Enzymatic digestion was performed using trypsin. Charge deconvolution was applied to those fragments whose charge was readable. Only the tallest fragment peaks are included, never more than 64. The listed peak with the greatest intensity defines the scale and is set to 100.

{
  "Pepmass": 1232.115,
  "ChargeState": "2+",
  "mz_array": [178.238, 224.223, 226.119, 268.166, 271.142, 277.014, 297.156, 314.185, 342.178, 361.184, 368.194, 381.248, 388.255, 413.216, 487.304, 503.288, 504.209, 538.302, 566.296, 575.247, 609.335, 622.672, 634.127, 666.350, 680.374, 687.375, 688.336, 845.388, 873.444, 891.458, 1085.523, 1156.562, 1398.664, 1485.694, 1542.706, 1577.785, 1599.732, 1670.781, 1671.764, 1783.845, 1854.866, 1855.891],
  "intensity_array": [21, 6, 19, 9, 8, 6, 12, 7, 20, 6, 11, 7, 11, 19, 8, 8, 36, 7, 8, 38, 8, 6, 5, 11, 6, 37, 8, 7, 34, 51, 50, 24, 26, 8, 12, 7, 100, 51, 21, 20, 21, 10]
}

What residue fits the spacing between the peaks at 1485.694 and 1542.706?
The residue mass of glycine (G) is 57.021, which matches the gap of 57.012.

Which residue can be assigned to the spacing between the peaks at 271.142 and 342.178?
The gap amounts to 71.036; the matching residue is alanine (A) at residue mass 71.037.

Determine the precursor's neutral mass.
It comes to 2462.215 Da, via (m/z − 1.00728) × 2.

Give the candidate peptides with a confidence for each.
GAAAAAPVALAGGSGGGAAPDADAELQAR
Match confidence: 0.99
Next best: none

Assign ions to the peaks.
268.166 [internal-APV] | 271.142 [b4+] | 297.156 [internal-GAAP] | 314.185 [a5+] | 342.178 [b5+] | 381.248 [internal-PVAL] | 413.216 [b6+] | 487.304 [y4+] | 609.335 [b8+] | 680.374 [b9+] | 687.375 [y6+] | 873.444 [y8+] | 1085.523 [y10+] | 1156.562 [y11+] | 1398.664 [y15+] | 1485.694 [y16+] | 1542.706 [y17+] | 1599.732 [y18+] | 1670.781 [y19+] | 1783.845 [y20+] | 1854.866 [y21+]

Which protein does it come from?
Charged multivesicular body protein 2a (LOC113500328, A0A7E5W879, Trichoplusia ni), residues 195 to 223.

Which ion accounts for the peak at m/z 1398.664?
It is y15+ at m/z 1398.664: the last 15 residues (GGGAAPDADAELQAR), charge 1+.

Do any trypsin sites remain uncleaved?
None.

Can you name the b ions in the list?
b4, b5, b6, b8 and b9.